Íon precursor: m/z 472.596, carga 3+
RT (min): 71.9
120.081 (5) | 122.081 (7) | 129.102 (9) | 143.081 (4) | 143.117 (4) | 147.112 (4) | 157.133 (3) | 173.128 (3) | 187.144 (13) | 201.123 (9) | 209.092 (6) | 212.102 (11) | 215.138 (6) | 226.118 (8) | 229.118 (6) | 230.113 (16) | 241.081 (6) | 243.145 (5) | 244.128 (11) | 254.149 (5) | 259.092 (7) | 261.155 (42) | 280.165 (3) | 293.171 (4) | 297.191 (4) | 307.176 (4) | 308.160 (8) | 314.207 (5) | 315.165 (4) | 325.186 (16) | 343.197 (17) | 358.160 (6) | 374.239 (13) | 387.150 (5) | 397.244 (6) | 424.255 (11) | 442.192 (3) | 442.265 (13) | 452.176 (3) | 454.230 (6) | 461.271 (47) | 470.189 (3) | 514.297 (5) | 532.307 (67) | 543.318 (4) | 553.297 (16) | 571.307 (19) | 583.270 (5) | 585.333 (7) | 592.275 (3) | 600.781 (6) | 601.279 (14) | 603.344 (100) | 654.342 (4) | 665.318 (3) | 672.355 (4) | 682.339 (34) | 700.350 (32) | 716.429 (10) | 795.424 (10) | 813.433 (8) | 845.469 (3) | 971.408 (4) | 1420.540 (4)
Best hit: QTLVEEIAASINK
How sure: secure, 99%
Chemical formula: C61H106N16O22
Monoisotopic mass: 1414.7668 Da
Explained intensity: 82%
Protein match: Arginine--tRNA ligase (argS, Q932F6)
Location: 9-21
Order not fixed by the main ion series: Q1-T2
Ions assigned:
120.081 (5) [n/a] | 122.081 (7) [n/a] | 129.102 (9) [y1-H2O] | 143.081 (4) [int. AA] | 143.117 (4) [n/a] | 147.112 (4) [y1] | 157.133 (3) [n/a] | 173.128 (3) [int. SI-CO] | 187.144 (13) [int. TL-CO] | 201.123 (9) [int. SI] | 209.092 (6) [n/a] | 212.102 (11) [b2-H2O] | 215.138 (6) [int. TL] | 226.118 (8) [n/a] | 229.118 (6) [int. VE] | 230.113 (16) [b2] | 241.081 (6) [int. EE-H2O] | 243.145 (5) [y2-H2O] | 244.128 (11) [y2-NH3] | 254.149 (5) [n/a] | 259.092 (7) [int. EE] | 261.155 (42) [y2] | 280.165 (3) [n/a] | 293.171 (4) [y6-H2O^2+] | 297.191 (4) [n/a] | 307.176 (4) [n/a] | 308.160 (8) [n/a] | 314.207 (5) [int. TLV] | 315.165 (4) [int. SIN] | 325.186 (16) [b3-H2O] | 343.197 (17) [b3] | 358.160 (6) [int. VEE] | 374.239 (13) [y3] | 387.150 (5) [n/a] | 397.244 (6) [n/a] | 424.255 (11) [b4-H2O] | 442.192 (3) [n/a] | 442.265 (13) [b4] | 452.176 (3) [n/a] | 454.230 (6) [n/a] | 461.271 (47) [y4] | 470.189 (3) [n/a] | 514.297 (5) [y5-H2O] | 532.307 (67) [y5] | 543.318 (4) [n/a] | 553.297 (16) [b5-H2O] | 571.307 (19) [b5] | 583.270 (5) [n/a] | 585.333 (7) [y6-H2O] | 592.275 (3) [n/a] | 600.781 (6) [n/a] | 601.279 (14) [n/a] | 603.344 (100) [y6] | 654.342 (4) [n/a] | 665.318 (3) [n/a] | 672.355 (4) [a6] | 682.339 (34) [b6-H2O] | 700.350 (32) [b6] | 716.429 (10) [y7] | 795.424 (10) [b7-H2O] | 813.433 (8) [b7] | 845.469 (3) [y8] | 971.408 (4) [n/a] | 1420.540 (4) [n/a]

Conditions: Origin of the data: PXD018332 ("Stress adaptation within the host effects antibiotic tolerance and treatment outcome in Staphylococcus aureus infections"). Origin (species): Staphylococcus aureus. Conditions of this sample: extract: insoluble protein fraction, trypsin digest. The protease used was trypsin. The instrument in this experiment was Q Exactive.